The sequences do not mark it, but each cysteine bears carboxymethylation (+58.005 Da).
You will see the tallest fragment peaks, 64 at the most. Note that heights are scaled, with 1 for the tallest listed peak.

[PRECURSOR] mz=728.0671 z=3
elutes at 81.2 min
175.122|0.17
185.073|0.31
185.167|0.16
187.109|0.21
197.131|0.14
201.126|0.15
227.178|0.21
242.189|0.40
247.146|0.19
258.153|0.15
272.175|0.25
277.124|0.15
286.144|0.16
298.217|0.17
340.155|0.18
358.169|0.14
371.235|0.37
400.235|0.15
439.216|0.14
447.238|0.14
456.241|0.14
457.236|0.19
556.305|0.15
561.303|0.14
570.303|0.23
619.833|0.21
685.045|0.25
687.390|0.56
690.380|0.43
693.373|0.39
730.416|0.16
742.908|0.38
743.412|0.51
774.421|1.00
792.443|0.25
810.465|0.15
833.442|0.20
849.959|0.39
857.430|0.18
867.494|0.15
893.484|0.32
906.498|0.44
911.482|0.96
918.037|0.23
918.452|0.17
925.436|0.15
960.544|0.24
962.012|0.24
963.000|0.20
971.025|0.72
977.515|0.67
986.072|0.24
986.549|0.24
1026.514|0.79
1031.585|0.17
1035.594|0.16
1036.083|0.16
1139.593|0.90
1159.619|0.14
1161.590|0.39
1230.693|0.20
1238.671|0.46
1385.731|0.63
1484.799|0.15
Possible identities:
#1 IKELDVVFVLDHSSSIQPR	0.99
PTMs: none | Chemical formula: C98H160N26O30 | Matched intensity: 66% | Bonds covered: 16 of 18 | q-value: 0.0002
Interpreted peaks: y7 774.42; y8 911.48; y10 1139.59; y9 1026.51; y17++ 971.03; y12 1385.73; y6 687.39; y13++ isotope 743.41; y11 1238.67; y16++ 906.50; y18+++ 690.38; b2 242.19; y12++ 693.37; y15++ 849.96; y13++ 742.91; b3 371.24; y8-H2O 893.48; y2 272.18; y14++ 792.44; y17-H2O++ 962.01; y10++ 570.30; y11++ 619.83; ELDV internal 457.24; VF internal 247.15; ELD-H2O internal 340.16; y1 175.12; y13 1484.80; SI internal 201.13; y3 400.24; y8++ 456.24; y10-H2O++ 561.30; y8-H2O++ 447.24; ELD internal 358.17
Probably mixed in: ILAQATSDLVNAIK (2+, m/z 728.92): b2 227.18; b3 298.22; y9 960.54; y10 1031.59; y12 1230.69

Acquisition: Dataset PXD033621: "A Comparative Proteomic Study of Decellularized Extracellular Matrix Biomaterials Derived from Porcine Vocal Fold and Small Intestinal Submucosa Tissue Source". Sample species: Sus scrofa. The sample: material: small intestinal submucosa; treatment: decellularized (commercial). Protein digestion was performed with trypsin. Analysis was carried out on Orbitrap Fusion.